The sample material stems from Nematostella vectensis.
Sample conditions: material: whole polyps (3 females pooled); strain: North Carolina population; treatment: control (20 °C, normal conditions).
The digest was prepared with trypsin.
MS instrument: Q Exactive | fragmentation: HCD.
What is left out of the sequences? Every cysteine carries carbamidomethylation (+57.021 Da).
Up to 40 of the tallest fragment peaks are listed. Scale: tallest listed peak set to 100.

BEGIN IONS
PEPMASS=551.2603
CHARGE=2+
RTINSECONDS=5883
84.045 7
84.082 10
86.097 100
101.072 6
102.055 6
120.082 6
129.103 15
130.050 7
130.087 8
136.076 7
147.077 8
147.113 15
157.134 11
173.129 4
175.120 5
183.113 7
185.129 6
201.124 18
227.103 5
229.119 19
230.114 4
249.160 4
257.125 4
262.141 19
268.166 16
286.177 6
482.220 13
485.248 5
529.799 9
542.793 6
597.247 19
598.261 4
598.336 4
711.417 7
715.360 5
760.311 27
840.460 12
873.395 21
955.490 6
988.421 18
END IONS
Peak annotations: 86.10: imm(L/I), 120.08: imm(F), 136.08: imm(Y), 175.12: y1, 201.12: a2, 229.12: b2, 482.22: y3, 597.25: y4, 760.31: y5, 873.40: y6, 988.42: y7
Candidate: IDLYDCFR
How sure: near certain, 99%
Modifications: only the fixed ones
Elemental formula: C49H72N12O15S
Precursor mass error: +9.0 ppm
Bond coverage: 6 of 7
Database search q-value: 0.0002
From protein: Uncharacterized protein (NEMVEDRAFT_v1g245535, A7SIT4)
Neutral mass: 1100.506 Da
Stretches of unproven order: C6-F7